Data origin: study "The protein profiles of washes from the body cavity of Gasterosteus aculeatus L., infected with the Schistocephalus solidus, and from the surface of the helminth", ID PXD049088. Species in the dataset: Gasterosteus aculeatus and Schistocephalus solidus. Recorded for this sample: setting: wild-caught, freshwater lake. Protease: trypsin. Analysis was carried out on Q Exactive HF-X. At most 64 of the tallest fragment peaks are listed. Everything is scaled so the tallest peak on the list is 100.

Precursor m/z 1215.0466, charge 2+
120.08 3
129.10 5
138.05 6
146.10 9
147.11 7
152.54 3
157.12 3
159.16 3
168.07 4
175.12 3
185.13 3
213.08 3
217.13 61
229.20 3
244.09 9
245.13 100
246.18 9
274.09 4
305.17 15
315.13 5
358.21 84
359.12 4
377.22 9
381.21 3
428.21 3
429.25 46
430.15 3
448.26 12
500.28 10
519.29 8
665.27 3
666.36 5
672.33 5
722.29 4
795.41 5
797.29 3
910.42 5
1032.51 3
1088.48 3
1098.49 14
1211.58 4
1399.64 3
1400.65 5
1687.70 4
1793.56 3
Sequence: [Delta:H(2)C(2)]-AFLAAGDADGDGMIGMDEFAAMVK [fairly confident, 90%]
Modified residues: an acetaldehyde adduct on the N-terminus; Monoisotopic mass: 2428.0749 Da; Precursor mass error: +1.5 ppm; Explained intensity: 83%; Bonds covered: 16 of 23; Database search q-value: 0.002; Neutral mass: 2428.079 Da
Peak annotations: 120.08 imm F | 129.10 y1-H2O | 147.11 y1 | 185.13 int LA | 217.13 a2 | 244.09 int AGD | 245.13 b2 | 246.18 y2 | 315.13 int AAGD | 358.21 b3 | 359.12 int GDAD | 377.22 y3 | 429.25 b4 | 448.26 y4 | 500.28 b5 | 519.29 y5 | 666.36 y6 | 672.33 b7 | 795.41 y7 | 910.42 y8 | 1098.49 y10 | 1211.58 y11 | 1399.64 y13 | 1400.65 y13 M+1